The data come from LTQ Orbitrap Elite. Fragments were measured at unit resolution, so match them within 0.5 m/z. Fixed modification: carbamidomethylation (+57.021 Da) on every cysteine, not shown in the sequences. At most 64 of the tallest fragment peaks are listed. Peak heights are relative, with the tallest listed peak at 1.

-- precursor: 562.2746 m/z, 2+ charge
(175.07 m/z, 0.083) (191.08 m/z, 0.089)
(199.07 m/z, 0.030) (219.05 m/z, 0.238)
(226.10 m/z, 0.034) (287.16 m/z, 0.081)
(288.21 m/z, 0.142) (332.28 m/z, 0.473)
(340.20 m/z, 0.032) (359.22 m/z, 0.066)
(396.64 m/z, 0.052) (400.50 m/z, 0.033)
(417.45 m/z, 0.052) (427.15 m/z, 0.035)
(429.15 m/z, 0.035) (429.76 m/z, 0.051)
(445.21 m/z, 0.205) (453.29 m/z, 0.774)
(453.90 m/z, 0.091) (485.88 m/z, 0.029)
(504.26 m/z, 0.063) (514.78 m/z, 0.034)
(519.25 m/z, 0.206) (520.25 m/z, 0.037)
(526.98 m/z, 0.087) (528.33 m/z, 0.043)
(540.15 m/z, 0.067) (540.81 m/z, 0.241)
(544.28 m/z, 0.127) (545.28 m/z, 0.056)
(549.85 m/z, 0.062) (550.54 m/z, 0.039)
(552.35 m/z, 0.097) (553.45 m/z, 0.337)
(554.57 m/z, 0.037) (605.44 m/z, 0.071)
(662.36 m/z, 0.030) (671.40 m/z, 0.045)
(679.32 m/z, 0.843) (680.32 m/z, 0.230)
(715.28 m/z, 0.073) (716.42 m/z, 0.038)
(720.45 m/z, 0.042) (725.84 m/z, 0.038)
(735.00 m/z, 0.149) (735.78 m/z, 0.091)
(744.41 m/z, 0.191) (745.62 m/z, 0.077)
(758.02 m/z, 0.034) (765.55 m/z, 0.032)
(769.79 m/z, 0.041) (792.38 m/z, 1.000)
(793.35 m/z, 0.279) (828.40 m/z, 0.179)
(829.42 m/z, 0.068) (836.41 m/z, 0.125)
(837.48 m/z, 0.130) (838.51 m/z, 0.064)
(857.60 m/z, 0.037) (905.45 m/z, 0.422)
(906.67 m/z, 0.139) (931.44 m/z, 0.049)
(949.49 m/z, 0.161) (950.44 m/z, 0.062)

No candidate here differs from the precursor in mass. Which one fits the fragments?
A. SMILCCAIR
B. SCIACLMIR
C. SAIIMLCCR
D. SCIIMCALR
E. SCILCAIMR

A, that is, SMILCCAIR. Tally of matched b and y ions: 17 for A, 5 for B, 4 for C, 8 for D and 3 for E.

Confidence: 99%
Interpreted peaks: 792.38 is y6 | 679.32 is y5 | 453.29 is y7^2+ | 332.28 is b3 | 905.45 is y7 | 553.45 is precursor-18^2+ | 793.35 is y6 13C | 219.05 is b2 | 680.32 is y5 13C | 519.25 is y4 | 445.21 is b4 | 949.49 is b8 | 288.21 is y2 | 836.41 is b7 | 191.08 is a2 | 175.07 is y1 | 359.22 is y3 | 950.44 is b8 13C | 931.44 is b8-18 | 520.25 is y4 13C | 427.15 is b4-18 | 340.20 is y5^2+ | 662.36 is y5-17